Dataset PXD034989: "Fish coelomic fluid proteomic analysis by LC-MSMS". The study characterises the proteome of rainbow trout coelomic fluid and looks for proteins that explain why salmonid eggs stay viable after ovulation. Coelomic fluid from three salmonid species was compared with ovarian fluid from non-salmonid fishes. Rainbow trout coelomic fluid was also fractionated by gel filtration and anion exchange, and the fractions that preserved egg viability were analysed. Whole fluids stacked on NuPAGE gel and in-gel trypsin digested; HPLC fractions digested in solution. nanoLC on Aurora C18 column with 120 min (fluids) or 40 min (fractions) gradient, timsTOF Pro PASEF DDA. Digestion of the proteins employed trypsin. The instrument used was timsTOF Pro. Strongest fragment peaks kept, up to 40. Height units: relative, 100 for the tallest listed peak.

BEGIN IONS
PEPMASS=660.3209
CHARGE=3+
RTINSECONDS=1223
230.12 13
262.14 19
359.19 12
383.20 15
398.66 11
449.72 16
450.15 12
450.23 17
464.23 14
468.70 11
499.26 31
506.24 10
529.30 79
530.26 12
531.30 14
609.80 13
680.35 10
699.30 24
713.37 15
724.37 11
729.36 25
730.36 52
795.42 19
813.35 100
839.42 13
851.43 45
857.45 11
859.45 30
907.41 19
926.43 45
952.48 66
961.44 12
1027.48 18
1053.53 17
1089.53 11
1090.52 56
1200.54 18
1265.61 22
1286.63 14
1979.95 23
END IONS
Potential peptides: {"SDQRPDNLTTGAGHPIGDK": 0.90}
Mods: none
Monoisotopic mass: 1977.9504 Da
Mass error: -4.8 ppm
Bonds covered: 7 of 18
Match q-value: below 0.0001
Precursor neutral mass: 1977.941 Da
Stretches of unproven order: S1-D6, G11-H14, P15-G17, D18-K19
Marked peaks: [(813.35, "b7"), (529.30, "y5"), (952.48, "y10"), (926.43, "b8"), (851.43, "y9"), (699.30, "b6"), (262.14, "y2"), (1027.48, "b9"), (1053.53, "y11"), (398.66, "b7-NH3 2+")]